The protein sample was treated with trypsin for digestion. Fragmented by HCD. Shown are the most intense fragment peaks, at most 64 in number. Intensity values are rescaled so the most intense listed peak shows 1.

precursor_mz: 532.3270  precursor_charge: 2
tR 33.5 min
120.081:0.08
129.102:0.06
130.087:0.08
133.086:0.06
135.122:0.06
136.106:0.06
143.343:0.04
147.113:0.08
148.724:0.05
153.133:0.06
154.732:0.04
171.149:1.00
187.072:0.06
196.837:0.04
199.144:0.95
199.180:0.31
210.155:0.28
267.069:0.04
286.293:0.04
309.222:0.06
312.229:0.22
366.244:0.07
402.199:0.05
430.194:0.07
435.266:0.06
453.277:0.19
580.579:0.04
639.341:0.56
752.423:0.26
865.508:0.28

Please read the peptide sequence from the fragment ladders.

Since the precursor at m/z 532.3270 has charge 2+, its neutral mass is 1062.639 Da.

y series, read from the C-terminus, beginning at water plus a proton (19.018):
y1 153.133: +134.115 = K(+6.02)
y2 210.155: +57.022 = G
y3 309.222: +99.067 = V
y4 366.244: +57.022 = G
y5 453.277: +87.033 = S
y? 639.341: +186.064 = a mass that would fit W, or A + D, or E + G
y? 752.423: +113.082 = L/I
y? 865.508: +113.085 = L/I
From: last y ion; to: whole peptide (MH+); difference: 198.14 = tentatively V + V

Starting from a proton (1.007), the b series reads from the N-terminus:
b2 199.144: +198.137 = tentatively V + V
b3 312.229: +113.085 = L/I

Sequence with mass gaps: <gap 198.137>LL<gap 186.064>SGVGK[Label:13C(6)]. Each L may be isoleucine.

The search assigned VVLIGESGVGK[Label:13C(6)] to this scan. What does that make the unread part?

198.137 = VV (calculated 198.137)
186.064 = GE (calculated 186.064)
Peptide mass: 1062.638 Da (calculated).

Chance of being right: 0.99
Ions assigned: 153.133 [y1], 210.155 [y2], 309.222 [y3], 366.244 [y4], 453.277 [y5], 639.341 [y7], 752.423 [y8], 865.508 [y9], 199.144 [b2], 312.229 [b3], 135.122 [y1-H2O], 136.106 [y1-NH3], 435.266 [y5-H2O], 171.149 [a2], 187.072 [int(GE)]